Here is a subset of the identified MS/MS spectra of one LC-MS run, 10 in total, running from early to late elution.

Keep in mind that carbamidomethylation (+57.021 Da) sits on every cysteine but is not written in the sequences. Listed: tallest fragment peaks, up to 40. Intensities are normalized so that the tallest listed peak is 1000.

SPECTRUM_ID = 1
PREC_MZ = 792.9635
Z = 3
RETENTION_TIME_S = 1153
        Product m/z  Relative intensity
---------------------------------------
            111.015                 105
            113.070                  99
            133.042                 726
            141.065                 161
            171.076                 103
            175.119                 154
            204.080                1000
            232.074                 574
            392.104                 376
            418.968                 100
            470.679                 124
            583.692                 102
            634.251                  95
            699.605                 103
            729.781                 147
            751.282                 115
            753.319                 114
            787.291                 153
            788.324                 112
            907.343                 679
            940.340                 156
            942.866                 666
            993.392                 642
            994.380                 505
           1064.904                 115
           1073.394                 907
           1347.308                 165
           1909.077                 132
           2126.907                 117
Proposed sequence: CACTAGYHWSQDCECCRR
Match probability: 90%
Fragment assignments:
133.042: a1+
175.119: y1+
204.080: a2+
232.074: b2+
392.104: b3+
470.679: y6++
634.251: y4-NH3+
787.291: precursor-NH3+++
907.343: y13++
940.340: y6+
942.866: y14++
993.392: y15++
1064.904: y16-NH3++
1073.394: y16++

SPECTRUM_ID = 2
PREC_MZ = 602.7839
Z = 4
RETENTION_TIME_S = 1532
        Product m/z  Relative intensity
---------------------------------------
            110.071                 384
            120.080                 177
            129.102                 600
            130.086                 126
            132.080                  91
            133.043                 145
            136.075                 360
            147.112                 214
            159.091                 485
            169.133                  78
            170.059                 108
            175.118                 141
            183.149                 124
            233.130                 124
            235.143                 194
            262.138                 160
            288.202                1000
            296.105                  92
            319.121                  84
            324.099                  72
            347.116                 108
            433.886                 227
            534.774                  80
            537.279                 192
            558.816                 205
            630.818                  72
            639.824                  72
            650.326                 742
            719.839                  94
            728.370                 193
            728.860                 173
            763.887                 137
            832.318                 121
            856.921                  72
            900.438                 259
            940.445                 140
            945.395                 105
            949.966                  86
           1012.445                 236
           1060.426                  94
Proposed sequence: WCYVSGEAGVPEKRPCEDLR
Match probability: 99%
Fragment assignments:
133.043: Imm-C(cam)
136.075: Imm-Y
159.091: Imm-W
175.118: y1+
288.202: y2+
296.105: internal-CY-CO
319.121: a2+
324.099: internal-CY
347.116: b2+
433.886: y10+++
537.279: y8++
650.326: y10++
728.370: y12++
763.887: y13++
856.921: y15++
900.438: y16++
949.966: y17++

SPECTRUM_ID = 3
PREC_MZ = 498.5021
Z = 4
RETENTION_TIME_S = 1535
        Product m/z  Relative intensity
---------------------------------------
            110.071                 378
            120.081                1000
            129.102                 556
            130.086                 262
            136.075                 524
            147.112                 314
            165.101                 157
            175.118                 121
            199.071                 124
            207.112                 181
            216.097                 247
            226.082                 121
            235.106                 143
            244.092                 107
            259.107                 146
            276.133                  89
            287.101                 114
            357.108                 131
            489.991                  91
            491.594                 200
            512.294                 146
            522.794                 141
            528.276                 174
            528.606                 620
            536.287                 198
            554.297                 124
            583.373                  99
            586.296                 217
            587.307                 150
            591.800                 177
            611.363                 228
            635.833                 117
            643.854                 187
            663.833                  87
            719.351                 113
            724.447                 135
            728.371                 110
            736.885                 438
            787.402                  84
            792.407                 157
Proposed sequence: NEFQGELEKQREQLDK
Match probability: 90%
Fragment assignments:
120.081: Imm-F
129.102: y1-H2O+
130.086: y1-NH3+
147.112: y1+
216.097: a2+
226.082: b2-H2O+
244.092: b2+
491.594: y12+++
522.794: y8++
587.307: y9++
643.854: y10++
728.371: y12-NH3++
736.885: y12++
792.407: y13-NH3++

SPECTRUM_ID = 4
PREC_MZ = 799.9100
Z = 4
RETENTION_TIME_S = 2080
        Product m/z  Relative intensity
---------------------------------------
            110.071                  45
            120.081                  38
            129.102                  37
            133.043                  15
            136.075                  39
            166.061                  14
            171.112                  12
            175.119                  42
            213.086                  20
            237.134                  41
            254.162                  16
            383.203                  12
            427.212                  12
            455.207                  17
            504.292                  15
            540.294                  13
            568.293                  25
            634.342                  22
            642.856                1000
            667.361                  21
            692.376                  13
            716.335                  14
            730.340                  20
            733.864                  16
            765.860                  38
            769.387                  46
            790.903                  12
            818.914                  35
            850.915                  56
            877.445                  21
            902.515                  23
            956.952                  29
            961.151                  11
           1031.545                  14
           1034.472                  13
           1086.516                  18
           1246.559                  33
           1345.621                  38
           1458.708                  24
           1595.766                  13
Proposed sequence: VAM(ox)HLVCPSRYEAAVPDPREPGEFALLR
Match probability: 90%
Fragment assignments:
110.071: Imm-H
120.081: Imm-F
133.043: Imm-C(cam)
136.075: Imm-Y
171.112: b2+
175.119: y1+
213.086: internal-PD
254.162: internal-PR
383.203: internal-PRE
427.212: a4+
455.207: b4+
504.292: b5-CH4SO+
540.294: a5+
568.293: b5+
634.342: y11-NH3++
642.856: y11++
667.361: b6+
730.340: b12++
765.860: b13++
850.915: b15++
902.515: y8+
956.952: b17++
1031.545: y9+

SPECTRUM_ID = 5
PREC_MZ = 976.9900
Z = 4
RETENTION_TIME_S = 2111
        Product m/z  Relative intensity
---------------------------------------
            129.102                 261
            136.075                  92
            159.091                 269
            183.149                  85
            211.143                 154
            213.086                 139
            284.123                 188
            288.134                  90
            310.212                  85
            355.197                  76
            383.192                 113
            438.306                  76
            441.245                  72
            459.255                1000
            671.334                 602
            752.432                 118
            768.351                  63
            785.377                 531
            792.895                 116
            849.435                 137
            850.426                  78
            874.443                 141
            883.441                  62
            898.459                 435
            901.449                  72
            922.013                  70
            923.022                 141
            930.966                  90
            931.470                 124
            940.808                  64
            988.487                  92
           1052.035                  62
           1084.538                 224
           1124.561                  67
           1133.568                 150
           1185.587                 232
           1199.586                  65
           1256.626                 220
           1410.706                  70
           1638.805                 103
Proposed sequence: IPVKQADSGSSEEKQLYNKYPDAVATWLNPDPSQK picked at isotope +1
Match probability: 90%
Fragment assignments:
129.102: y1-H2O+
136.075: Imm-Y
159.091: Imm-W
183.149: a2+
211.143: b2+
213.086: internal-PD
284.123: internal-PDA
288.134: internal-TW
310.212: b3+
383.192: internal-PDAV
438.306: b4+
441.245: y4-H2O+
459.255: y4+
671.334: y6+
752.432: b7+
768.351: y7-NH3+
785.377: y7+
792.895: b15++
849.435: b16++
850.426: b23+++
883.441: b24+++
898.459: y8+
930.966: b17++
931.470: b17++ isotope
940.808: b26+++
1052.035: b19++
1084.538: y9+
1124.561: b20-H2O++
1133.568: b20++
1185.587: y10+
1199.586: b12+
1256.626: y11+
1410.706: b26++
1638.805: y15+

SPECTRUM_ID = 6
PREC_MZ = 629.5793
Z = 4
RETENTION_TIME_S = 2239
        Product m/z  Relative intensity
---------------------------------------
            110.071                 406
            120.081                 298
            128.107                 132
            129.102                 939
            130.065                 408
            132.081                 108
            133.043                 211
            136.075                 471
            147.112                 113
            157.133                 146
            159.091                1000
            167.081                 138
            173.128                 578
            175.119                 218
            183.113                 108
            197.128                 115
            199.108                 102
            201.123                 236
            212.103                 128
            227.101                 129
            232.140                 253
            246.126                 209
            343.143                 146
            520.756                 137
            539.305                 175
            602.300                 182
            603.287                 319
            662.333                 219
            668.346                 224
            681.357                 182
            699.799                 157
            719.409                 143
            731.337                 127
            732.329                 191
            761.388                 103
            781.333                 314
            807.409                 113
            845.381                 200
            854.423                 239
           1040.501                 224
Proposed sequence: VTCLPPKGLPEPSVWWEHAGVR
Match probability: 90%
Fragment assignments:
110.071: Imm-H
133.043: Imm-C(cam)
159.091: Imm-W
173.128: a2+
175.119: y1+
183.113: b2-H2O+
199.108: internal-PE-CO
201.123: b2+
227.101: internal-PE
343.143: b3-H2O+
520.756: y8++
539.305: y5+
662.333: y11++
668.346: b6+
681.357: y18+++
854.423: y7+
1040.501: y8+

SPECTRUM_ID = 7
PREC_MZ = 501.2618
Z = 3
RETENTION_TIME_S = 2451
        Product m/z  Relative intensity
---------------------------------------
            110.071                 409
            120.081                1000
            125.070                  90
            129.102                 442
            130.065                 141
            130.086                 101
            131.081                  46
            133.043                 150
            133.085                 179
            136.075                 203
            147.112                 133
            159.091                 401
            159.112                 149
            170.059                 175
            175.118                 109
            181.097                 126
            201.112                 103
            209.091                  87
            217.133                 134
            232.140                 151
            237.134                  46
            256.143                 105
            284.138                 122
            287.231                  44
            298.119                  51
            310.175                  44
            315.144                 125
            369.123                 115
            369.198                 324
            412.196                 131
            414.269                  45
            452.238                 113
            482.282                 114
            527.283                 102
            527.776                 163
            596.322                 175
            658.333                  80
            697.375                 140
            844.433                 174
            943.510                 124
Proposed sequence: FPWQVFTNIHGR
Match probability: 99%
Fragment assignments:
110.071: Imm-H
120.081: Imm-F
159.091: Imm-W
175.118: y1+
217.133: a2+
232.140: y2+
256.143: internal-PW-CO
284.138: internal-PW
315.144: internal-WQ
369.198: y3+
412.196: internal-PWQ
452.238: y11+++
482.282: y4+
527.283: y9-H2O++
527.776: y9-NH3++
596.322: y5+
658.333: b5+
697.375: y6+
844.433: y7+
943.510: y8+

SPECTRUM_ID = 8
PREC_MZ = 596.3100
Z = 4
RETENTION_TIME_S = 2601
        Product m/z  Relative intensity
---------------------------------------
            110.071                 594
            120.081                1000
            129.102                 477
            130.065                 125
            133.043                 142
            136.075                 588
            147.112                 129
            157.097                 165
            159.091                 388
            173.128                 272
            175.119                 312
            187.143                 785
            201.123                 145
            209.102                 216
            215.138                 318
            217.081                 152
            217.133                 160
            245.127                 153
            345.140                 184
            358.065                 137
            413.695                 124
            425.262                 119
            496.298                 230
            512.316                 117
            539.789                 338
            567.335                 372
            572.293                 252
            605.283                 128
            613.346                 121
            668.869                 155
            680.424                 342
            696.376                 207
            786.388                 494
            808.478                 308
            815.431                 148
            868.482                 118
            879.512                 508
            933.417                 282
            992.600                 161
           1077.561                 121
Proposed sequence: IRELCGGM(ox)ISEQIAQLAAHLR
Match probability: 90%
Fragment assignments:
110.071: Imm-H
133.043: Imm-C(cam)
175.119: y1+
345.140: internal-SEQ
425.262: y3+
496.298: y4+
512.316: b4+
567.335: y5+
668.869: y12++
680.424: y6+
786.388: b7+
808.478: y7+
879.512: y8+
992.600: y9+

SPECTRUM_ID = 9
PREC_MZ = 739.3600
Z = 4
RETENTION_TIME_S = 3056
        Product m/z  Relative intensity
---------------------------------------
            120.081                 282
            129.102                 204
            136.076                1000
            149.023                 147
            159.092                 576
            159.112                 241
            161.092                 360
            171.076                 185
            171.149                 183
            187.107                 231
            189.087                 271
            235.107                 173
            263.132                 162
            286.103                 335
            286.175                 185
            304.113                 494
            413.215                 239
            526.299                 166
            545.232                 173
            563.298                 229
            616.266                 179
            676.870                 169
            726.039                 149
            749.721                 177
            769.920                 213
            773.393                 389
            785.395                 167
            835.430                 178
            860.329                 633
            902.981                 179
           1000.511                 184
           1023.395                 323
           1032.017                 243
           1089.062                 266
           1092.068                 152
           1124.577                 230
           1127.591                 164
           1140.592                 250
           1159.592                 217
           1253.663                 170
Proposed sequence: TSDFWAALEEASRLPVKEVM(ox)DTWTR
Match probability: 90%
Fragment assignments:
120.081: Imm-F
159.092: Imm-W
161.092: a2+
171.076: b2-H2O+
189.087: b2+
286.103: b3-H2O+
304.113: b3+
563.298: y4+
726.039: y18+++
749.721: y19+++
773.393: y20+++
835.430: y21+++
902.981: y15++
1032.017: y17++
1127.591: y20-CH4SO++
1159.592: y20++

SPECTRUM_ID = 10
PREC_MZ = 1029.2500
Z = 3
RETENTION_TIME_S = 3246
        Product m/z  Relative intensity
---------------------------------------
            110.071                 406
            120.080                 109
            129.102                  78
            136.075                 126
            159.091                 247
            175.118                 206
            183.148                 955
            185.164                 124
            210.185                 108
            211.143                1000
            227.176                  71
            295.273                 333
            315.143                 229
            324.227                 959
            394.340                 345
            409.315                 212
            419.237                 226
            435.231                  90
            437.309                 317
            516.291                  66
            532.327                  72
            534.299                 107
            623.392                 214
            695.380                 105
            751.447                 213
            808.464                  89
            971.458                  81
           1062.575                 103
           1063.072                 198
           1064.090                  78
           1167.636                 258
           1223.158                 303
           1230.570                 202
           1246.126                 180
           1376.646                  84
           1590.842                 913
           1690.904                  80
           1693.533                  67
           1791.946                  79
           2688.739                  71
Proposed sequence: PILLWQPIPVHTVPLSEDQLLYLPFR picked at isotope +1
Match probability: 90%
Fragment assignments:
110.071: Imm-H
120.080: Imm-F
136.075: Imm-Y
159.091: Imm-W
175.118: y1+
183.148: a2+
211.143: b2+
227.176: internal-IL
315.143: internal-WQ
324.227: b3+
409.315: a4+
419.237: y3+
435.231: internal-PVHT
437.309: b4+
534.299: internal-PVHTV
623.392: b5+
695.380: y5+
751.447: b6+
808.464: y6+
1062.575: y18++
1063.072: y18++ isotope
1167.636: y20++
1223.158: y21-NH3++
1590.842: y13+

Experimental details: The sample comes from Homo sapiens. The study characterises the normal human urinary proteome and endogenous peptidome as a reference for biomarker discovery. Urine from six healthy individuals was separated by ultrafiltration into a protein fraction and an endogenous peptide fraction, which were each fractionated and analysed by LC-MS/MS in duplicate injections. Sample details: material: urine; clinical group: healthy; extract: protein fraction (ultrafiltration retentate, digested); fraction: fraction 7-9; method: LC-MS/MS, Q Exactive. Which fragmentation method? HCD.